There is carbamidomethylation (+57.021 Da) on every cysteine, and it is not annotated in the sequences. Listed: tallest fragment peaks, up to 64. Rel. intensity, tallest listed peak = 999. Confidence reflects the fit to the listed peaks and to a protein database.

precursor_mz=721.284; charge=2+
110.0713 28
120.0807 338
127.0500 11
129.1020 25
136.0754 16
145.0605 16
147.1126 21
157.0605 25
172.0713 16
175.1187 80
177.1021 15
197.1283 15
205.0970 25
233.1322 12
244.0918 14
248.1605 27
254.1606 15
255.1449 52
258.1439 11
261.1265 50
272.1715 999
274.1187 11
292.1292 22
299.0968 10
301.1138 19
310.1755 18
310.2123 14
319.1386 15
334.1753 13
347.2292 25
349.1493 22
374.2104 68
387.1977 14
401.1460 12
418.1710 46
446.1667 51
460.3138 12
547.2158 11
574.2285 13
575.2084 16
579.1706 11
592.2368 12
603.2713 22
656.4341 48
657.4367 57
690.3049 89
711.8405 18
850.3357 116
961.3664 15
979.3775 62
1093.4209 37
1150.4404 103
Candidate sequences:
1) SGFGNECSSEDPR [0.99]
PTMs: only the fixed ones; Intensity explained: 79%; Taxon: Homo sapiens; Residues the ladder does not order: S1-G2, S9-E10
Peak annotations:
110.0713 28 ?
120.0807 338 imm F
127.0500 11 b2-H2O
129.1020 25 ?
136.0754 16 ?
145.0605 16 b2
147.1126 21 ?
157.0605 25 ?
172.0713 16 internal-GN
175.1187 80 y1
177.1021 15 internal-GF-CO
197.1283 15 ?
205.0970 25 internal-GF
233.1322 12 ?
244.0918 14 internal-NE
248.1605 27 ?
254.1606 15 y2-H2O
255.1449 52 y2-NH3
258.1439 11 ?
261.1265 50 ?
272.1715 999 y2
274.1187 11 b3-H2O
292.1292 22 b3
299.0968 10 ?
301.1138 19 internal-GNE
310.1755 18 ?
310.2123 14 ?
319.1386 15 internal-FGN
334.1753 13 ?
347.2292 25 ?
349.1493 22 b4
374.2104 68 ?
387.1977 14 y3
401.1460 12 ?
418.1710 46 ?
446.1667 51 b5-NH3
460.3138 12 ?
547.2158 11 y9²⁺
574.2285 13 b6-H2O
575.2084 16 b6-NH3
579.1706 11 ?
592.2368 12 b6
603.2713 22 y5
656.4341 48 ?
657.4367 57 ?
690.3049 89 y6
711.8405 18 ?
850.3357 116 y7
961.3664 15 y8-H2O
979.3775 62 y8
1093.4209 37 y9
1150.4404 103 y10

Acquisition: The sample under study is from Homo sapiens. Sample details: clinical group: histologically normal; time: adult; material: liver; extract: SDS-PAGE gel protein fractionation; method: gel fractionation, LTQ Orbitrap Velos; fraction: 12. Method used for fragmentation: HCD.